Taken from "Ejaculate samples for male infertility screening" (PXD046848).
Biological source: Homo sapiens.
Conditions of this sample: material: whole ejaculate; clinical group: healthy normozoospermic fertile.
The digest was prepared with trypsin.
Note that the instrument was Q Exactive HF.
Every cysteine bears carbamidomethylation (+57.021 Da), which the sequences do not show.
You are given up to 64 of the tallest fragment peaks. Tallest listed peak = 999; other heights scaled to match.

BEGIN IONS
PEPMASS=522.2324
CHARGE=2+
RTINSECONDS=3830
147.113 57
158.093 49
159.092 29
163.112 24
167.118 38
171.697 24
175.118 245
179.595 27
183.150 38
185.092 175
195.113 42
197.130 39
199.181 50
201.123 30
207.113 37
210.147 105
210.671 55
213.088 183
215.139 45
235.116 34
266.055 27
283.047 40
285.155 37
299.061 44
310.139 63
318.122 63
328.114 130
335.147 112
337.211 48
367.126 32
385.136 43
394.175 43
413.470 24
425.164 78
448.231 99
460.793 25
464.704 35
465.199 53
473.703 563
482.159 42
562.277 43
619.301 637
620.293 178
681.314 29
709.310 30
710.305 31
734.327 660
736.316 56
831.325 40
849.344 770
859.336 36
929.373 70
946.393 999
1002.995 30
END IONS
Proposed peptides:
1. PPDDGNLCR, confident
Elemental formula: C41H66N14O16S
Precursor error: +0.1 ppm
Intensity explained: 81%
Backbone bonds with an ion: 8 of 8
Species: Homo sapiens
Order taken from the database: none
Labelled peaks:
158.093	y1-NH3
167.118	a2
175.118	y1
185.092	int PD-CO
195.113	b2
213.088	int PD
285.155	int GNL
310.139	b3
318.122	y2-NH3
328.114	int PDD
335.147	y2
385.136	int PDDG
425.164	b4
448.231	y3
464.704	y8-H2O++
465.199	y8-NH3++
473.703	y8++
562.277	y4
619.301	y5
681.314	a7
709.310	b7
734.327	y6
831.325	y7-H2O
849.344	y7
929.373	y8-NH3
946.393	y8